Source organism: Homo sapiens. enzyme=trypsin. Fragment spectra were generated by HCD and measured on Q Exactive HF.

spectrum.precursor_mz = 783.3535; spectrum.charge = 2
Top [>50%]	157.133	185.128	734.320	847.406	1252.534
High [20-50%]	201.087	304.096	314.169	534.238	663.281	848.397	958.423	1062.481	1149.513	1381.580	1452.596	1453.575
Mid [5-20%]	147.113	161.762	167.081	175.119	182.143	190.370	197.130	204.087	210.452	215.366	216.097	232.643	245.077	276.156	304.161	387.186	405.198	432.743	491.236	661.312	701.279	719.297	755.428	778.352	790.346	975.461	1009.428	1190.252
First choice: IAECSSQLAEEEEK [0.99]
Modified residues: none
Calculated monoisotopic mass: 1564.6927 Da
Mass error: -0.1 ppm
Observed mass: 1564.692 Da
Matched peaks:
mz,ion
185.128,b2
734.320,y6
157.133,a2
1252.534,y11
847.406,y7
1381.580,y12
1452.596,y13
1062.481,y9
1149.513,y10
663.281,y5
534.238,y4
201.087,internal AE
958.423,y8-17
304.096,internal AEC
314.169,b3
147.113,y1
975.461,y8
701.279,b7-18
719.297,b7
276.156,y2
216.097,internal SQ
387.186,y3-18
405.198,y3